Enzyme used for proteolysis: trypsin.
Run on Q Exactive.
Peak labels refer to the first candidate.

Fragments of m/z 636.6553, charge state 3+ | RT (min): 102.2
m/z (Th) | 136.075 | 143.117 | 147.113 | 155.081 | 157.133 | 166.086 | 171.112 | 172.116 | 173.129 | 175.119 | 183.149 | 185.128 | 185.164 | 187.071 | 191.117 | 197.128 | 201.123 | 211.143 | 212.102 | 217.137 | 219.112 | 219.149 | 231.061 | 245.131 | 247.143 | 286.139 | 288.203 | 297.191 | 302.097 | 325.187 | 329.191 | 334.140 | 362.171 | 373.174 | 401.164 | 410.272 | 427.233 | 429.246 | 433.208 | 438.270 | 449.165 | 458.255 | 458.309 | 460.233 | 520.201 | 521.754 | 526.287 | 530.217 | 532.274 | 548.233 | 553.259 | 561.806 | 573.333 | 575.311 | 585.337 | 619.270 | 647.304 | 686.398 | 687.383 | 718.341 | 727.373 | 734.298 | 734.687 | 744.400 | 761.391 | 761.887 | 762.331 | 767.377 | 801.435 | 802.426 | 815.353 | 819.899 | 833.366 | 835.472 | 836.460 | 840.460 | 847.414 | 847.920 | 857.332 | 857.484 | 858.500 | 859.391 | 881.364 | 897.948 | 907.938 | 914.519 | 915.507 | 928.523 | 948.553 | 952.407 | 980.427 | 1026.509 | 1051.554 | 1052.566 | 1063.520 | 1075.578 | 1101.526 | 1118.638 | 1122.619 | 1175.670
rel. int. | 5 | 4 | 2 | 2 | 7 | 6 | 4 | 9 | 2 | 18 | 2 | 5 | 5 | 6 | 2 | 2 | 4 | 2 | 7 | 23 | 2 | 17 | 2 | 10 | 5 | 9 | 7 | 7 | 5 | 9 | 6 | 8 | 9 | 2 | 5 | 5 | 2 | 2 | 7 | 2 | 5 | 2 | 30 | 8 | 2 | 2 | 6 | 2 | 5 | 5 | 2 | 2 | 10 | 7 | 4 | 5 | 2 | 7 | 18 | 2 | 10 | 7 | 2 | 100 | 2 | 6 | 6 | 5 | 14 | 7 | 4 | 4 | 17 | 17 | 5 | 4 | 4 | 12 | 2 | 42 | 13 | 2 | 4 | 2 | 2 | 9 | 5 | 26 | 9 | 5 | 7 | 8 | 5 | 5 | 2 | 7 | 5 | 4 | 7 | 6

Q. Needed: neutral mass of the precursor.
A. First m/z − 1.00728, then × 3: 1906.944 Da.

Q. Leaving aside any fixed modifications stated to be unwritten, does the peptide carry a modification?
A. No modification to report.

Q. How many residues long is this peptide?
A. 18 amino acid residues.

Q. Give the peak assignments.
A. 143.117 int(AV-CO) | 157.133 int(AL-CO) | 171.112 int(AV) | 175.119 y1+ | 185.128 int(AL) | 187.071 int(DA) | 191.117 int(AF-CO) | 219.112 int(AF) | 219.149 a2+ | 231.061 int(DD) | 247.143 b2+ | 286.139 int(DAV) | 288.203 y2+ | 302.097 int(DDA) | 334.140 int(FDA) | 362.171 b3+ | 401.164 int(DAVD) | 429.246 y8++ | 433.208 b4+ | 449.165 int(DDAF) | 458.309 y4+ | 532.274 b5+ | 573.333 y5+ | 647.304 b6+ | 687.383 y6+ | 727.373 y7-NH3+ | 744.400 y7+ | 762.331 b7+ | 815.353 b8-H2O+ | 833.366 b8+ | 840.460 y8-NH3+ | 857.484 y8+ | 928.523 y9+ | 980.427 b9+

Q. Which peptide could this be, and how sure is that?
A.
1) VFDAVDDAFALGNDGLIR | 99%

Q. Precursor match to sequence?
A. Computed m/z 636.6548, giving +0.8 ppm error.

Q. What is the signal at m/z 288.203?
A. The peak at m/z 288.203 belongs to y2+, i.e. the last 2 residues (IR), charge 1+.